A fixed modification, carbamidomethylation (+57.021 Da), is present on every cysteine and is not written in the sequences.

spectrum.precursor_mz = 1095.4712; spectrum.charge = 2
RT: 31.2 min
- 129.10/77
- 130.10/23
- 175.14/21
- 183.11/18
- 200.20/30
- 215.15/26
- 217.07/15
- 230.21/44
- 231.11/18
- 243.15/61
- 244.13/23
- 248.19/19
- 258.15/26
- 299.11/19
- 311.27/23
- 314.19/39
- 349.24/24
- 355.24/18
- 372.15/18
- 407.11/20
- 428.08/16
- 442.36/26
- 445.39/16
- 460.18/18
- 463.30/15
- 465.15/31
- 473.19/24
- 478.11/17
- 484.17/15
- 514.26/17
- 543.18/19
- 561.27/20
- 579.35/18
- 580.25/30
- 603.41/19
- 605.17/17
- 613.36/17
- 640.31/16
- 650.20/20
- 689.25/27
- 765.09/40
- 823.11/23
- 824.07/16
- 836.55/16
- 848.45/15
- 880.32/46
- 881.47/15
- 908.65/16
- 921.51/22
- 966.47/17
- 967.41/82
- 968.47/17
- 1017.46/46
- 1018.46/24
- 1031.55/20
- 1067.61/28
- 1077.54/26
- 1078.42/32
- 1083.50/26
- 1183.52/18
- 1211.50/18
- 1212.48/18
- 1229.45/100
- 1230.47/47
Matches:
- IEAQENYIPDHGGGEDSCAK - confident, 99%
Formula: C90H136N26O36S
Error: -2.4 ppm
Protein: Coiled-coil domain-containing protein 186 (CCDC186, Q7Z3E2)
Location: 63-82
Marked peaks:
465.15  y4
580.25  y5
880.32  y9
1017.46  y10
1229.45  y12
243.15  b2
314.19  b3
442.36  b4
848.45  b7
129.10  y1-H2O
200.20  y2-H2O
1211.50  y12-H2O
1212.48  y12-NH3
215.15  a2
881.47  y9 13C
1018.46  y10 13C
1230.47  y12 13C

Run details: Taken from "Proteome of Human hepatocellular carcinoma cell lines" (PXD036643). The sample is from Homo sapiens. Sample details: run type: fraction series; strain: HCCLM3; material: cultured cells; health: hepatocellular carcinoma; medium: DMEM with 10% fetal bovine serum; extract: whole-cell lysate tryptic peptides, high-pH reversed-phase fractionated; fraction: 1. Proteins were digested with trypsin. Spectra from Q Exactive HF, fragmentation method HCD. Low-resolution MS/MS; allow 0.5 m/z on fragment masses.